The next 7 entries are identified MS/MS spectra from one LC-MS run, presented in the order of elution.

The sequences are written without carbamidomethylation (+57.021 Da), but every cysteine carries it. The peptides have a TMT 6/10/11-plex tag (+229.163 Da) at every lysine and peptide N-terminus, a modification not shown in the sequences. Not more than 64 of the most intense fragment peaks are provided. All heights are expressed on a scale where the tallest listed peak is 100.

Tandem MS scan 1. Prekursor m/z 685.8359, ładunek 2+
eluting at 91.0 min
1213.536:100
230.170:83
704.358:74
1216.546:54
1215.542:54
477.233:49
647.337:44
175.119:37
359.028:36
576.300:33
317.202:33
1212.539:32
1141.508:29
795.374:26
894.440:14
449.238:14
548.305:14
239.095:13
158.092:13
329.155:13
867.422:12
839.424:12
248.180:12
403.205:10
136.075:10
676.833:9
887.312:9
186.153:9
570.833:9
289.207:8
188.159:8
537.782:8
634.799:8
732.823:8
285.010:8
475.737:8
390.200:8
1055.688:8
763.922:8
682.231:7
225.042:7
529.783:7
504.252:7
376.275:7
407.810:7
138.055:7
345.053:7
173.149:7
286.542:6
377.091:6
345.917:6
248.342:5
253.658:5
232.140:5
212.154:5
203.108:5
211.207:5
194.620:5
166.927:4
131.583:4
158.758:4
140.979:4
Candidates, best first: {"SCVAGYTGNGR": "99%"}
PTMs: only the fixed ones
Error: -2.8 ppm
Bonds covered: 9 of 10
Taxon: Homo sapiens
What each peak is: 136.075 [Imm-Y]; 158.092 [y_1-NH3]; 175.119 [y_1]; 230.170 [cleaved tag]; 232.140 [y_2]; 289.207 [a_1]; 317.202 [b_1]; 329.155 [y_3-NH3]; 403.205 [y_4]; 449.238 [a_2]; 477.233 [b_2]; 504.252 [y_5]; 548.305 [a_3]; 576.300 [b_3]; 647.337 [b_4]; 676.833 [precursor-H2O^2]; 704.358 [b_5]; 795.374 [y_8]; 839.424 [a_6]; 867.422 [b_6]; 894.440 [y_9]

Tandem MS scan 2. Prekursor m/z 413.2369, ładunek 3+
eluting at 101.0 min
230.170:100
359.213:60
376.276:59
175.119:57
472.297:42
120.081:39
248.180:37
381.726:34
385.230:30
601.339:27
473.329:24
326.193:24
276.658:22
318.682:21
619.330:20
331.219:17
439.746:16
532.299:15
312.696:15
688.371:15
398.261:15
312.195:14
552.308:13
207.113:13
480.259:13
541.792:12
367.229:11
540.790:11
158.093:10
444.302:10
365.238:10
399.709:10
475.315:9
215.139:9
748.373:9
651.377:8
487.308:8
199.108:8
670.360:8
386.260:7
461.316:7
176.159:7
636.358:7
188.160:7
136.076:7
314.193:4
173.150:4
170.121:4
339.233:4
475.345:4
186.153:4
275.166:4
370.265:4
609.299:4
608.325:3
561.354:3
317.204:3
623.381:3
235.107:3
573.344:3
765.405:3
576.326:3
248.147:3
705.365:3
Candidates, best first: {"EIESFARR with an M+1 precursor": "90%"}
PTMs: only the fixed ones
Bonds covered: 6 of 7
What each peak is: 120.081 [Imm-F]; 158.093 [y_1-NH3]; 175.119 [y_1]; 207.113 [int(SF-CO)]; 230.170 [cleaved tag]; 235.107 [int(SF)]; 275.166 [y_4^2]; 314.193 [y_2-NH3]; 318.682 [y_5^2]; 331.219 [y_2]; 359.213 [b_1]; 385.230 [y_3-NH3]; 439.746 [y_7^2]; 444.302 [a_2]; 472.297 [b_2]; 532.299 [y_4-NH3]; 573.344 [a_3]; 601.339 [b_3]; 619.330 [y_5-NH3]; 636.358 [y_5]; 670.360 [b_4-H2O]; 688.371 [b_4]; 748.373 [y_6-NH3]; 765.405 [y_6]

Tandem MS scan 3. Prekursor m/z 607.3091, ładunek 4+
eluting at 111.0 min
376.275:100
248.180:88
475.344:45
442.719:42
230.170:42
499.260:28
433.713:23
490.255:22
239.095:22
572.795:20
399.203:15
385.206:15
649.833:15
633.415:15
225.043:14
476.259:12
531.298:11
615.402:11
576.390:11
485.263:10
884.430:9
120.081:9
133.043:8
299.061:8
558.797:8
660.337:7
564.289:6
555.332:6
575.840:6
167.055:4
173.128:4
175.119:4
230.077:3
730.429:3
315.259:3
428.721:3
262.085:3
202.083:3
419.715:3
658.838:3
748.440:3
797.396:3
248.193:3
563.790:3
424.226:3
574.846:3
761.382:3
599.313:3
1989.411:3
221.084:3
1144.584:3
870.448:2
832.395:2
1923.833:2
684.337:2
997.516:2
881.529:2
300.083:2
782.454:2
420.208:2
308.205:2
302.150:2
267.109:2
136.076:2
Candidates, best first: {"VSDEHSLFATCSNDGTVK with an M+1 precursor": "98%"}
PTMs: only the fixed ones
Bonds covered: 12 of 17
Taxon: Homo sapiens
What each peak is: 120.081 [Imm-F]; 133.043 [Imm-C(cam)]; 202.083 [int(SN)]; 230.077 [int(ND)]; 230.170 [cleaved tag]; 262.085 [int(TC)]; 267.109 [int(EH)]; 308.205 [y_4-H2O^2]; 376.275 [y_1]; 399.203 [b_5^2]; 433.713 [b_6-H2O^2]; 442.719 [b_6^2]; 475.344 [y_2]; 490.255 [b_7-H2O^2]; 499.260 [b_7^2]; 531.298 [b_3]; 563.790 [b_8-H2O^2]; 564.289 [b_8-H2O^2 13C]; 572.795 [b_8^2]; 576.390 [y_3]; 599.313 [b_9-H2O^2]; 615.402 [y_4-H2O]; 633.415 [y_4]; 649.833 [b_10-H2O^2]; 658.838 [b_10^2]; 660.337 [b_4]; 730.429 [y_5-H2O]; 748.440 [y_5]; 797.396 [b_5]; 884.430 [b_6]; 997.516 [b_7]; 1144.584 [b_8]

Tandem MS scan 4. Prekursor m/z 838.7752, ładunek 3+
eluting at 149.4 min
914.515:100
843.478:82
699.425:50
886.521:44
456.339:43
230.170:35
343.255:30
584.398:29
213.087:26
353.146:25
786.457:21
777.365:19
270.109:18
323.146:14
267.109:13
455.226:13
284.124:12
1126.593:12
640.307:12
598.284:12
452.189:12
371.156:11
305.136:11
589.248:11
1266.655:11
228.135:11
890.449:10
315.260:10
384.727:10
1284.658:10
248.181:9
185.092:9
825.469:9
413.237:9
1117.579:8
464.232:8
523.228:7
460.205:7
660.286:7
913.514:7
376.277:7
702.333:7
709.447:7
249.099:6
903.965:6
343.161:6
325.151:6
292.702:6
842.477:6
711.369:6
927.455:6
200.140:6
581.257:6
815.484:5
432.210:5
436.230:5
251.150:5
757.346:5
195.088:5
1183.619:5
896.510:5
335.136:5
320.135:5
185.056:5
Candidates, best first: {"LLQDSGAPDGTLNIIHGQHEAV": "99%"}
PTMs: only the fixed ones
Error: -1.6 ppm
Bonds covered: 15 of 21
Taxon: Homo sapiens
What each peak is: 185.092 [int(PD-CO)]; 195.088 [int(HG)]; 200.140 [int(LN-CO)]; 213.087 [int(PD)]; 228.135 [int(LN)]; 230.170 [cleaved tag]; 249.099 [int(HE-H2O)]; 251.150 [int(IH)]; 267.109 [int(HE)]; 270.109 [int(PDG)]; 284.124 [int(APD)]; 315.260 [a_1]; 323.146 [int(HGQ)]; 343.255 [b_1]; 371.156 [int(PDGT)]; 436.230 [int(IHGQ)]; 452.189 [int(GQHE)]; 455.226 [y_4]; 456.339 [b_2]; 460.205 [int(HGQH)]; 584.398 [b_3]; 598.284 [int(PDGTLN)]; 640.307 [y_6]; 699.425 [b_4]; 777.365 [y_7]; 786.457 [b_5]; 815.484 [a_6]; 825.469 [b_6-H2O]; 843.478 [b_6]; 886.521 [a_7]; 890.449 [y_8]; 896.510 [b_7-H2O]; 914.515 [b_7]; 1117.579 [y_10]; 1126.593 [b_9]; 1183.619 [b_10]; 1266.655 [b_11-H2O]; 1284.658 [b_11]

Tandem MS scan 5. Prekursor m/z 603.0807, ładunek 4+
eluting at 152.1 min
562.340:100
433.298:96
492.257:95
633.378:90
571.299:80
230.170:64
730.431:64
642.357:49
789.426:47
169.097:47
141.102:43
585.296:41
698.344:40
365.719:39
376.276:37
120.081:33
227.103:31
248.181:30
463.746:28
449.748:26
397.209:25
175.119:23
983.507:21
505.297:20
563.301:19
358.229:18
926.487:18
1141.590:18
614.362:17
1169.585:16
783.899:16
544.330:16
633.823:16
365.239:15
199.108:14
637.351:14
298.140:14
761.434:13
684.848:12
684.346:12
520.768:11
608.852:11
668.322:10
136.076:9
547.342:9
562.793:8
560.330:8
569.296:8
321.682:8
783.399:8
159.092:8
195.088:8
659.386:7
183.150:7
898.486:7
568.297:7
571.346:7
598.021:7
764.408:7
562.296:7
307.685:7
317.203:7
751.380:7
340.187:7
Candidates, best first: {"QFHFHGWPEIGIPAEGK with an M+1 precursor": "99%"}
PTMs: only the fixed ones
Bonds covered: 15 of 16
Taxon: Homo sapiens
What each peak is: 120.081 [Imm-F]; 141.102 [int(PA-CO)]; 159.092 [Imm-W]; 169.097 [int(PA)]; 195.088 [int(HG)]; 199.108 [int(PE-CO)]; 227.103 [int(PE)]; 230.170 [cleaved tag]; 298.140 [int(PAE)]; 321.682 [b_3^2]; 340.187 [int(PEI)]; 358.229 [b_1]; 365.719 [y_5^2]; 376.276 [y_1]; 397.209 [int(PEIG)]; 433.298 [y_2]; 463.746 [b_5^2]; 492.257 [b_6^2]; 505.297 [b_2]; 544.330 [y_3-H2O]; 562.340 [y_3]; 585.296 [b_7^2]; 614.362 [a_3]; 633.378 [y_4]; 633.823 [b_8^2]; 642.357 [b_3]; 698.344 [b_9^2]; 730.431 [y_5]; 761.434 [a_4]; 783.399 [b_11^2]; 783.899 [b_11^2 13C]; 789.426 [b_4]; 898.486 [a_5]; 926.487 [b_5]; 983.507 [b_6]; 1141.590 [a_7]; 1169.585 [b_7]

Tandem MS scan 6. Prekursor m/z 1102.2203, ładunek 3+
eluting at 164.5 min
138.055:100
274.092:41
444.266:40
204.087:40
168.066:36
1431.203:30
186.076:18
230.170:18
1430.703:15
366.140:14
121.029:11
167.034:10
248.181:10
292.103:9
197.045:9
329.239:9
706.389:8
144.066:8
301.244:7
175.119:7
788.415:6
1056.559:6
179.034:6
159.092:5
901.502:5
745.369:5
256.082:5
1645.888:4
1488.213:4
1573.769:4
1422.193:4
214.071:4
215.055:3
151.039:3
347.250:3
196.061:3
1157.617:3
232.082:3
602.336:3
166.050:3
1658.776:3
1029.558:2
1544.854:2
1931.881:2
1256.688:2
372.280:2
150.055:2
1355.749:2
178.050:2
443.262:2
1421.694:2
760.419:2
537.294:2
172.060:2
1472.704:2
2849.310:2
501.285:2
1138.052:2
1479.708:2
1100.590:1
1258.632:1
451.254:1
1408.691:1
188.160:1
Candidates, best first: {"VN[+0.9840]GTWLQAGVVSWGEGCAQPNRPGIYTR with an M+1 precursor": "90%"}
PTMs: deamidation on N2
Bonds covered: 15 of 27
What each peak is: 159.092 [Imm-W]; 175.119 [y_1]; 230.170 [cleaved tag]; 301.244 [a_1]; 329.239 [b_1]; 444.266 [b_2]; 501.285 [b_3]; 537.294 [y_9^2]; 602.336 [b_4]; 706.389 [y_6]; 745.369 [y_13^2]; 760.419 [a_5]; 788.415 [b_5]; 901.502 [b_6]; 1029.558 [b_7]; 1056.559 [y_9-NH3]; 1100.590 [b_8]; 1138.052 [y_21^2]; 1157.617 [b_9]; 1256.688 [b_10]; 1258.632 [y_23^2]; 1355.749 [b_11]; 1421.694 [y_26-H2O^2]; 1422.193 [y_26-NH3^2]; 1430.703 [y_26^2]; 1431.203 [y_26^2 13C]; 1472.704 [y_13-NH3]; 1479.708 [y_27-NH3^2]; 1488.213 [y_27^2]; 1658.776 [y_15-NH3]; 1931.881 [y_17-NH3]

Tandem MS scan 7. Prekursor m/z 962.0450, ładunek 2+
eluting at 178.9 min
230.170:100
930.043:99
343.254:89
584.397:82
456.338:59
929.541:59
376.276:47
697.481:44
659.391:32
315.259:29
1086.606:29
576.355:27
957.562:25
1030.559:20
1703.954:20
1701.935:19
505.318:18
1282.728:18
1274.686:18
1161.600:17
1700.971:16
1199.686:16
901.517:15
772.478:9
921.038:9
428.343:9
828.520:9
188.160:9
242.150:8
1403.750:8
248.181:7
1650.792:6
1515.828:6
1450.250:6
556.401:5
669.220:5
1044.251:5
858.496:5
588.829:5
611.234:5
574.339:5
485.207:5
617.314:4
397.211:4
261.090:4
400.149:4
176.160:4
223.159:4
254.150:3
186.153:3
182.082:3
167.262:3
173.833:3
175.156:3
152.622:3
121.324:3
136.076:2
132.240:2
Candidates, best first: {"LIQLMEEIM[+15.9949]AEK with an M+1 precursor": "99%"}
PTMs: oxidation on M9
Bonds covered: 11 of 11
Taxon: Homo sapiens
What each peak is: 230.170 [cleaved tag]; 242.150 [int(IQ)]; 261.090 [int(ME)]; 315.259 [a_1]; 343.254 [b_1]; 376.276 [y_1]; 428.343 [a_2]; 456.338 [b_2]; 505.318 [y_2]; 556.401 [a_3]; 576.355 [y_3]; 584.397 [b_3]; 659.391 [y_4-CH4SO]; 697.481 [b_4]; 772.478 [y_5-CH4SO]; 828.520 [b_5]; 901.517 [y_6-CH4SO]; 929.541 [precursor-CH4SO^2]; 930.043 [precursor-CH4SO^2 13C]; 957.562 [b_6]; 1030.559 [y_7-CH4SO]; 1086.606 [b_7]; 1161.600 [y_8-CH4SO]; 1199.686 [b_8]; 1274.686 [y_9-CH4SO]; 1282.728 [b_9-CH4SO]; 1515.828 [y_11-CH4SO]

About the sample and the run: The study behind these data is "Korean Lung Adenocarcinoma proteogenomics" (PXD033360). The material is from Homo sapiens. Recorded for this sample: material: lung tissue; clinical group: never-smoker lung adenocarcinoma without EGFR or ALK alteration; extract: tryptic peptides, high-pH reversed-phase fraction, global proteome; fraction: 10. The digestion used trypsin. Instrument = Q Exactive; fragmentation = HCD.